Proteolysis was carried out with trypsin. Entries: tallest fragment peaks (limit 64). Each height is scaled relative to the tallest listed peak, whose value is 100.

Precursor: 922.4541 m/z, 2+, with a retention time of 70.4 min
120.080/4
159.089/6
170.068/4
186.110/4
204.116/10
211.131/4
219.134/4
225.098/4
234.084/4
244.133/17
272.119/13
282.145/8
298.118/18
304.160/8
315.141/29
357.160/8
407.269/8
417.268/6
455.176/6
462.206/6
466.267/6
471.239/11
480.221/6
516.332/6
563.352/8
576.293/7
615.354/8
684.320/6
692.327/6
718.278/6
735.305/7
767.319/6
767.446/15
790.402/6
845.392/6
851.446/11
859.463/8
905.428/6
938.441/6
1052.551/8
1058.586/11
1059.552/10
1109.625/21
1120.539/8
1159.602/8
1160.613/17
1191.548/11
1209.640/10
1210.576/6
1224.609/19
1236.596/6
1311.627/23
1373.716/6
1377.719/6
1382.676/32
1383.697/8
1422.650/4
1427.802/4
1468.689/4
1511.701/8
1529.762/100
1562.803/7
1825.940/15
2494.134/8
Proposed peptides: {"WQFASDGGDIGFGVFLK": "very high"}
Calculated mass: 1842.8941 Da; Precursor error: -0.2 ppm; Matched intensity: 49%; Backbone bonds with an ion: 9 of 16; Order not fixed by the main ion series: W1-Q2, G8-I10, G11-F12, G13-V14, F15-K17
Assigned peaks:
120.08	imm F
159.09	imm W
298.12	b2-NH3
304.16	int(FGV)
315.14	b2
407.27	y3
462.21	b3
563.35	y5
718.28	b6-NH3
735.31	b6
767.45	y7
1052.55	y10
1109.63	y11
1224.61	y12
1311.63	y13
1382.68	y14
1383.70	y14 isotope
1511.70	y15-H2O
1529.76	y15